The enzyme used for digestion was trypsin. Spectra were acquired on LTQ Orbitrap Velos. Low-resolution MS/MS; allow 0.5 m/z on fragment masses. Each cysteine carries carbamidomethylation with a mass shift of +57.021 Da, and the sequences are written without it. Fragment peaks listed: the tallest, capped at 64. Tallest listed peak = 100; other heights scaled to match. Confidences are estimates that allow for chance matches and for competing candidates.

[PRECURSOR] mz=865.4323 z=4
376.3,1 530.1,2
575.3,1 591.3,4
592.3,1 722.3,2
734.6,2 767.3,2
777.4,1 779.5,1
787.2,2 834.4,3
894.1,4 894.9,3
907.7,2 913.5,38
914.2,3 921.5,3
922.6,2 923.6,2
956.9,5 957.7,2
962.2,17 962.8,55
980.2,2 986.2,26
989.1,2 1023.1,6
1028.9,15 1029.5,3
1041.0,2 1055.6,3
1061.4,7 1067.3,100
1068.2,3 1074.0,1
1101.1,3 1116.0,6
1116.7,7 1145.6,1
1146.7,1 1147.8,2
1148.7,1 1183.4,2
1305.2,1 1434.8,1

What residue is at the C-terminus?
That is arginine (R).

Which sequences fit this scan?
- LFDQAFGLPRLPEEWSQWLSHSGWPGYVR [near certain]

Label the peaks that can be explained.
591.3: y5
834.4: y7
921.5: y8
913.5: y23(3+)
962.2: y24(3+)
986.2: y25(3+)
1028.9: y26(3+)
1067.3: y27(3+)
1116.0: y28(3+)
722.3: b6
592.3: y5 isotope
922.6: y8 isotope